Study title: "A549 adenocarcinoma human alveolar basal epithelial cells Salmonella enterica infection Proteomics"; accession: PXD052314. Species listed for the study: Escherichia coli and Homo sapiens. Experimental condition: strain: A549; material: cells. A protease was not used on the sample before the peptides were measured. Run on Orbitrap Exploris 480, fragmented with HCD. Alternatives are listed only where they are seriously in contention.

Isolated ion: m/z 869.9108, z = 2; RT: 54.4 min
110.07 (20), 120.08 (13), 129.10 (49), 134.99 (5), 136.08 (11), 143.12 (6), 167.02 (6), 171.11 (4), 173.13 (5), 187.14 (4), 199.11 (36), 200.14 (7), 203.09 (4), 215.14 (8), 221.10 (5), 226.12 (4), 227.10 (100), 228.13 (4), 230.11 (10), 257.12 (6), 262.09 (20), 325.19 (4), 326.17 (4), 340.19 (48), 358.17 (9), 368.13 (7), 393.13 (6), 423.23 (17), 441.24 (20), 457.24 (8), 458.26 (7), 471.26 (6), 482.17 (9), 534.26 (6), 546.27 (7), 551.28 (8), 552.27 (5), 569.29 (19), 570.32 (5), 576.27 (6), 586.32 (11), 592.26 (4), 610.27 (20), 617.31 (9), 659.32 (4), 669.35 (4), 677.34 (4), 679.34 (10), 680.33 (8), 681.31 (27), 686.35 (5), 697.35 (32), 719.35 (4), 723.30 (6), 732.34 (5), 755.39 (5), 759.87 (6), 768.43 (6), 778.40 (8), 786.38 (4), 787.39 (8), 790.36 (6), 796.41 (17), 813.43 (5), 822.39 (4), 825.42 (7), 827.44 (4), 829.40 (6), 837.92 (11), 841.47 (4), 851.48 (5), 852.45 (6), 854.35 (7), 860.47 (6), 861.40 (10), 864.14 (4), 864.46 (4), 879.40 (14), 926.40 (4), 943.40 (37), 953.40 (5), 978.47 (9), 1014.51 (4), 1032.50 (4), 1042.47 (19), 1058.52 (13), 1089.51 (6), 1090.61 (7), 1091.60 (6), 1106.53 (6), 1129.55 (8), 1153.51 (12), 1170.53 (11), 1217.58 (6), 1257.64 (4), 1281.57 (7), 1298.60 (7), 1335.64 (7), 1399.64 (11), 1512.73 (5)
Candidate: PELTQQVFDAKNM[Oxidation]MA - 99%
Chemical formula: C74H119N19O25S2
Calculated monoisotopic mass: 1737.8066 Da
Error: +0.3 ppm
Intensity explained: 71%
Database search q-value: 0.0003
Protein: Tubulin beta chain (TUBB, P07437)
Taxon: Homo sapiens
Ions assigned: immonium F 120.08 | LT-CO internal 187.14 | a2 199.11 | AK internal 200.14 | y2-H2O 203.09 | LT internal 215.14 | y2 221.10 | b2 227.10 | QV internal 228.13 | TQ internal 230.11 | QQ internal 257.12 | NM[Oxidation] internal 262.09 | b3 340.19 | TQQ internal 358.17 | y3 368.13 | NM[Oxidation]M internal 393.13 | b4-H2O 423.23 | b4 441.24 | TQQV internal 457.24 | LTQQ internal 471.26 | y4 482.17 | y5-CH4SO 546.27 | b5-H2O 551.28 | b5-NH3 552.27 | b5 569.29 | y5 610.27 | y6-CH4SO 617.31 | b12-H2O++ 677.34 | b6-H2O 679.34 | b6-NH3 680.33 | y6 681.31 | b12++ 686.35 | b6 697.35 | y7-CH4SO 732.34 | b13++ 759.87 | a7 768.43 | b7-H2O 778.40 | b7 796.41 | precursor-CH4SO++ 837.92 | precursor-NH3++ 861.40 | y8-CH4SO 879.40 | y8 943.40 | y9-CH4SO 978.47 | y9 1042.47 | b9 1058.52 | y10-CH4SO 1106.53 | b10 1129.55 | y10-NH3 1153.51 | y10 1170.53 | b11 1257.64 | y11-NH3 1281.57 | y11 1298.60 | y12-CH4SO 1335.64 | y12 1399.64 | y13 1512.73